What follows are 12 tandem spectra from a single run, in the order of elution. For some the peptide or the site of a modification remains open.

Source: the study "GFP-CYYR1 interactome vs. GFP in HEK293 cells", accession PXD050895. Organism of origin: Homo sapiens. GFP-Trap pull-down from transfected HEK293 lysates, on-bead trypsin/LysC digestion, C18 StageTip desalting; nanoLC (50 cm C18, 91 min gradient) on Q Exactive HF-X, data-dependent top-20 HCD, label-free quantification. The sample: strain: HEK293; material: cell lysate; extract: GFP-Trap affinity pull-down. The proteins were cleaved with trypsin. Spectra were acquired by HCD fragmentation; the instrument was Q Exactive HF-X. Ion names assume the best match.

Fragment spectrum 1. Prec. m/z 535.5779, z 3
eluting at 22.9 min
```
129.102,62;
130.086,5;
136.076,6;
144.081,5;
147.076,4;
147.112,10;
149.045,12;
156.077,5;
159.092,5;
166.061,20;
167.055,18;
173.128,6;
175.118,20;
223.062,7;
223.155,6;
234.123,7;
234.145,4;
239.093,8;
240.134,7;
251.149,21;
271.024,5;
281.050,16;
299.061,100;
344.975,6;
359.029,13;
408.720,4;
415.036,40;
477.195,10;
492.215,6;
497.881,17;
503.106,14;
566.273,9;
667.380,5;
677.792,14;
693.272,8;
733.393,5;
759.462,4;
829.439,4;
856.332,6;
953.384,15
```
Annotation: {"147.112": "y1", "693.272": "y6", "856.332": "y7", "953.384": "y8", "477.195": "y8^2", "677.792": "y12^2", "497.881": "y13^3", "251.149": "b2", "129.102": "y1-H2O", "130.086": "y1-NH3", "223.155": "a2", "136.076": "Y immonium"}
Top hit: IHSGEKPYECPNCK, probability 90%
Mass error: -0.3 ppm | Observed mass: 1603.712 Da | Stretches of unproven order: S3-K6, E9-C13

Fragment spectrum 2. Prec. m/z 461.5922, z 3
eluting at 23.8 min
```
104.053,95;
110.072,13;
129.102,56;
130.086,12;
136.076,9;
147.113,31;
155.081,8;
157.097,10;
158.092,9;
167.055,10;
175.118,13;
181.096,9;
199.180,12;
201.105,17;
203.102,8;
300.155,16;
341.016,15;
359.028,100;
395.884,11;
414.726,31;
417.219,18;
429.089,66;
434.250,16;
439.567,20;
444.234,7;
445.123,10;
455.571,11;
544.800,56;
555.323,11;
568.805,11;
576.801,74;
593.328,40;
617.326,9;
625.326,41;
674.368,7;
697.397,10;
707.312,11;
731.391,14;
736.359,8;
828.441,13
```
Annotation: {"147.113": "y1", "674.368": "y6", "731.391": "y7", "828.441": "y8", "414.726": "y8^2", "129.102": "b2^2", "555.323": "b6", "130.086": "y1-NH3"}
Top hit: KKGGPSPGDVEAIK, probability 90%
Mass error: -1.3 ppm | Taxon: Homo sapiens | Observed mass: 1381.755 Da | Stretches of unproven order: G3-S6, D9-I13

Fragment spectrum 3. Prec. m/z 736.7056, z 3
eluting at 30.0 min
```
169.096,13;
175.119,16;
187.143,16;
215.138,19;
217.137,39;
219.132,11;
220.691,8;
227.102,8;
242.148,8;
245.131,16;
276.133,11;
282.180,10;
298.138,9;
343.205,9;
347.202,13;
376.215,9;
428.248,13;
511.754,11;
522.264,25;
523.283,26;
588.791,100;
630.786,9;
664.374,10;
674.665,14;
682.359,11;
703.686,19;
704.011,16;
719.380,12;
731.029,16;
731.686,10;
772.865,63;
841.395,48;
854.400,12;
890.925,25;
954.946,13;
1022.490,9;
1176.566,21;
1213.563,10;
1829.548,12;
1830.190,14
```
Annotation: {"175.119": "y1", "347.202": "y3", "772.865": "y14^2", "841.395": "y15^2", "890.925": "y16^2", "954.946": "y17^2", "674.665": "y18^3", "428.248": "b4", "664.374": "b6", "169.096": "b2-H2O", "282.180": "b3-H2O", "731.029": "p-NH3^3"}
Top hit: VSLQVHPDRVGEGDKEDATR, probability 90%
Mass error: +0.9 ppm | Taxon: Homo sapiens | Observed mass: 2207.095 Da | Stretches of unproven order: V1-S2, P7-D17, A18-T19

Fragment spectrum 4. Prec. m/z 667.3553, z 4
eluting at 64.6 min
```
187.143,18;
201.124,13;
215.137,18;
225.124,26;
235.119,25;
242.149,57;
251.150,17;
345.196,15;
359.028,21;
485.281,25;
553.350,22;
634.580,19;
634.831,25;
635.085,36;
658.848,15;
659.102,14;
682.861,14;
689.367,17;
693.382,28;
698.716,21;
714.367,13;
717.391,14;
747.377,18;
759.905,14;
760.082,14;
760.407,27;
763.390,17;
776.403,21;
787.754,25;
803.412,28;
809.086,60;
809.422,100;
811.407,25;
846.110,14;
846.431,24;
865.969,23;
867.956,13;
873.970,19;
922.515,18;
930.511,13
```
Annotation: {"345.196": "y5^2", "759.905": "y13^2", "809.422": "y14^2", "865.969": "y15^2", "922.515": "y16^2", "693.382": "y18^3", "760.082": "y20^3", "809.086": "y21^3", "242.149": "b2", "225.124": "b2-NH3"}
Top hit: LQM(+15.99)EAPHIIVGTPGRVFDMLNRR, probability 90%
Mass error: -0.9 ppm | Taxon: Homo sapiens | Observed mass: 2665.392 Da | Stretches of unproven order: L1-Q2, E4-A5, P6-H7, G11-D18, M19-R23

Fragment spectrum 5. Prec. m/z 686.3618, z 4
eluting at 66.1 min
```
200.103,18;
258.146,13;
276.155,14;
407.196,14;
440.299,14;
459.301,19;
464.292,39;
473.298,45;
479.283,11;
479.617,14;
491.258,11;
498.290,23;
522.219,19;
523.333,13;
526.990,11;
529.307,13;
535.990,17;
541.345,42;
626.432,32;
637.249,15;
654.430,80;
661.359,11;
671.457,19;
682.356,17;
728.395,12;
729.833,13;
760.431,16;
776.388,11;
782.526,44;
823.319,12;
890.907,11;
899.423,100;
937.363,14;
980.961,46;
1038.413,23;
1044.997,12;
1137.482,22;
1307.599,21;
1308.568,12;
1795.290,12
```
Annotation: {"276.155": "y2", "407.196": "y3", "522.219": "y4", "637.249": "y5", "823.319": "y6", "937.363": "y7", "1038.413": "y8", "729.833": "y12^2", "899.423": "y15^2", "980.961": "y16^2", "1044.997": "y17^2", "440.299": "b4", "541.345": "b5", "654.430": "b6", "782.526": "b7", "473.298": "b8^2", "258.146": "y2-H2O", "890.907": "y15-NH3^2", "523.333": "b5-H2O", "464.292": "b8-H2O^2", "626.432": "a6"}
Top hit: RGILTLKYPIEHGIITNWDDMEK, probability 99%
Mass error: -1.1 ppm | Observed mass: 2741.418 Da | Stretches of unproven order: R1-L4, P9-E11, H12-I15, E22-K23

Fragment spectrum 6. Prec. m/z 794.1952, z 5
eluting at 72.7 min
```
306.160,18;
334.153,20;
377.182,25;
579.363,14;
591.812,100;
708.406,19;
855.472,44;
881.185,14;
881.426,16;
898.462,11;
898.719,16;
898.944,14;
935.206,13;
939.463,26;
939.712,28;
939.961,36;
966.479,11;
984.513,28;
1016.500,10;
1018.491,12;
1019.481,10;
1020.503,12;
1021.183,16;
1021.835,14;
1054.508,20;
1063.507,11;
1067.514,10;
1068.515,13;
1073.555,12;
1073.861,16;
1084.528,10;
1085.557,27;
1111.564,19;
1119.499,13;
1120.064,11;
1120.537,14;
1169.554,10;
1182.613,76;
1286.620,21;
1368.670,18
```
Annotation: {"579.363": "y4", "708.406": "y5", "855.472": "y6", "984.513": "y7", "1085.557": "y8", "1182.613": "y9", "591.812": "y9^2", "1368.670": "y11", "1084.528": "y18^2", "1054.508": "y27^3", "377.182": "b3", "1068.515": "y8-NH3"}
Top hit: NVYATTVGTPYKGGNLYHTDVSLFGEPTEFEYLRK, probability 90%
Mass error: -2.0 ppm | Taxon: Homo sapiens | Observed mass: 3965.940 Da | Stretches of unproven order: N1-Y3, A4-G8, T9-Y17, H18-F24, G25-E26, Y32-K35

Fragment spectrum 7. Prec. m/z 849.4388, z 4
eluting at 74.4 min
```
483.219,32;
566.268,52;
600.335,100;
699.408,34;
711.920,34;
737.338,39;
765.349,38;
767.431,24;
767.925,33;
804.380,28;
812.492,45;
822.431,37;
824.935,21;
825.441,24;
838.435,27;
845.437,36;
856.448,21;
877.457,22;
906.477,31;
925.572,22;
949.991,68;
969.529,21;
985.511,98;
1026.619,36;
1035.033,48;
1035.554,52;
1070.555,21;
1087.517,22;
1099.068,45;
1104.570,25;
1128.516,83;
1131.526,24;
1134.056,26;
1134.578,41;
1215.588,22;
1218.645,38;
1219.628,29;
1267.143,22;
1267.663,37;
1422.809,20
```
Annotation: {"767.431": "y16^2", "824.935": "y17^2", "906.477": "y18^2", "949.991": "y19^2", "985.511": "y20^2", "1035.033": "y21^2", "1070.555": "y22^2", "1099.068": "y23^2", "1134.578": "y24^2", "1218.645": "y26^2", "1267.143": "y27^2", "877.457": "y28^3", "483.219": "b4", "765.349": "b7", "825.441": "y17^2 isotope"}
Top hit: QEPQPQGPPPAAGAVASYDYLVIGGGSGGLASARR, probability 90%
Mass error: +5.7 ppm | Taxon: Homo sapiens | Observed mass: 3393.726 Da | Stretches of unproven order: Q1-Q4, P5-G7, P10-A11, Y20-R35

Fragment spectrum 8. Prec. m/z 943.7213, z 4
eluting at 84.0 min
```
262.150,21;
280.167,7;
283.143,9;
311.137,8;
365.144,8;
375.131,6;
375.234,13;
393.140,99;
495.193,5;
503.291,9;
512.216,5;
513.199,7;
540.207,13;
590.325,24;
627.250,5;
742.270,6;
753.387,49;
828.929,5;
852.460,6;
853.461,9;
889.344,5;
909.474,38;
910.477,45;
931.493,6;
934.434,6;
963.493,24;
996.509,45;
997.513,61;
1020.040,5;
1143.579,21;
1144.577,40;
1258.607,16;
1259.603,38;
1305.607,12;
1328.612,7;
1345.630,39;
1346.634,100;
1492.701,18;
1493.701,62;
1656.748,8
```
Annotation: {"375.234": "y6^2", "828.929": "y15^2", "963.493": "y18^2", "1020.040": "y19^2", "1305.607": "b12", "931.493": "y18-CH4SO^2", "513.199": "b5-H2O"}
Top hit: SQAEDVRVEGSFPVTMLPGDGVGPELM(+15.99)HAVKEVFK, probability 60% / anything else, probability 40%
Observed mass: 3770.856 Da

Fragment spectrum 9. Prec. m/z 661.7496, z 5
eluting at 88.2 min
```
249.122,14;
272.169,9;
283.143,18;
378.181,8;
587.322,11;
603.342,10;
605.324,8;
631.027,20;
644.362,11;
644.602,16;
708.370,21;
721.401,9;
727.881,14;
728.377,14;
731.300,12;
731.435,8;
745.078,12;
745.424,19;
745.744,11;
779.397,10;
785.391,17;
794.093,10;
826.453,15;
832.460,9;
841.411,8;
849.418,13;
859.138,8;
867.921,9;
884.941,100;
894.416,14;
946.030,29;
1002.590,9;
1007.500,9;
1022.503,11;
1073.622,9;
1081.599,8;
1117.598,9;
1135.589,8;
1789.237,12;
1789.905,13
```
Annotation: {"603.342": "y5", "731.435": "y6", "1002.590": "y9", "1073.622": "y10", "946.030": "y17^2", "1081.599": "y20^2", "721.401": "y20^3", "745.078": "y21^3", "826.453": "y23^3", "249.122": "b2", "731.300": "b6", "378.181": "b3-H2O"}
Top hit: FTFYDGPPFATGLPHYGHILAGTIKDIVTR, probability 90%
Mass error: +1.1 ppm | Taxon: Homo sapiens | Observed mass: 3303.712 Da | Stretches of unproven order: F1-T2, F3-G6, P8-F9, T11-L13, P14-L20, G22-I24, D26-R30

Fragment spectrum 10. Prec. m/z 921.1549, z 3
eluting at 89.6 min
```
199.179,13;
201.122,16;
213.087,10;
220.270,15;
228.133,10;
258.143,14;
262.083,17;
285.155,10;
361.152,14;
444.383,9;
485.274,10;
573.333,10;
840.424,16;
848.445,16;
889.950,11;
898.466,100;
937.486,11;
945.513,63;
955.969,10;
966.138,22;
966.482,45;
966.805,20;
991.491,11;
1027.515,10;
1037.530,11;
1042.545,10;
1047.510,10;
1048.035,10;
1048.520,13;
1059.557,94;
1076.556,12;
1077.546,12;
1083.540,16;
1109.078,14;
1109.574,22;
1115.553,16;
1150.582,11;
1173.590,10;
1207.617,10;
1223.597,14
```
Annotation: {"573.333": "y5", "945.513": "y9", "1076.556": "y10", "937.486": "y16^2", "1109.078": "y19^2", "1059.557": "b18^2", "1173.590": "y20-H2O^2", "285.155": "AVN internal", "361.152": "VNM(+15.99) internal", "1109.574": "y19^2 isotope"}
Top hit: LAVNM(+15.99)VPFPRLHFFMPGFAPLTSR, probability 90%
Mass error: +1.2 ppm | Observed mass: 2760.443 Da | Stretches of unproven order: L1-M5, V6-F8, P9-F14, P16-F18, P20-R24

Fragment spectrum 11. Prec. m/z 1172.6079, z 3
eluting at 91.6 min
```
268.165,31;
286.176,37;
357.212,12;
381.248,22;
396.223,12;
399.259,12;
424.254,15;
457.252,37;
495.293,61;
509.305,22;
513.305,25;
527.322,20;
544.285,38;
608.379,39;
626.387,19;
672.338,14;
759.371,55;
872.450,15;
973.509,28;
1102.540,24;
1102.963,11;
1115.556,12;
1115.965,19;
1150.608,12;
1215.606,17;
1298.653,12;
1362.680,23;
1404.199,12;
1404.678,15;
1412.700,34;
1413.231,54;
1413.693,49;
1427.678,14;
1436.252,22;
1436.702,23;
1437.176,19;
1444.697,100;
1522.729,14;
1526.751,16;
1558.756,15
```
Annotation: {"457.252": "y4", "544.285": "y5", "672.338": "y6", "759.371": "y7", "872.450": "y8", "973.509": "y9", "1102.540": "y10", "1362.680": "y12", "286.176": "b3", "399.259": "b4", "527.322": "b6", "626.387": "b7", "1444.697": "y13-NH3", "1436.702": "y26-H2O^2", "268.165": "b3-H2O", "381.248": "b4-H2O", "509.305": "b6-H2O", "608.379": "b7-H2O"}
Top hit: AITIAGVPQSVTECVKQICLVM(+15.99)LETLSQSPQGR, probability 90%
Mass error: -5.1 ppm | Taxon: Homo sapiens | Observed mass: 3514.802 Da | Stretches of unproven order: A1-T3, A5-G6, P8-V21, M22-L23, P30-R33

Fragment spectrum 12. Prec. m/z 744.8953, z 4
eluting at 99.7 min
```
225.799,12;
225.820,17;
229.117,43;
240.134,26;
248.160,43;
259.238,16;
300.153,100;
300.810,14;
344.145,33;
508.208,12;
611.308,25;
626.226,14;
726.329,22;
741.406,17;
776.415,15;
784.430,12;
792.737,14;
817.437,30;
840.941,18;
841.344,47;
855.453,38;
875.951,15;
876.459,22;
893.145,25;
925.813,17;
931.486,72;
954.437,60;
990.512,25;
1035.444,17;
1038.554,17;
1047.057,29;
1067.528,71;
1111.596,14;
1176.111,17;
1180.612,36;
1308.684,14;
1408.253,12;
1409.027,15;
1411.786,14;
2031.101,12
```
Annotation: {"248.160": "y2", "611.308": "y5", "726.329": "y6", "841.344": "y7", "954.437": "y8", "1067.528": "y9", "1180.612": "y10", "1308.684": "y11", "875.951": "y15^2", "990.512": "y17^2", "1047.057": "y18^2", "855.453": "y22^3", "893.145": "y23^3", "931.486": "y24^3", "300.153": "b3", "1038.554": "y18-NH3^2", "229.117": "LD internal", "344.145": "DID internal", "876.459": "y15^2 isotope"}
Top hit: ALDIDVEKLTQAELEKLLLDDSFETK, probability 99%
Mass error: -2.3 ppm | Taxon: Homo sapiens | Observed mass: 2975.552 Da | Stretches of unproven order: A1-L2, D5-K8, T10-Q11, A12-E15, S22-E24, T25-K26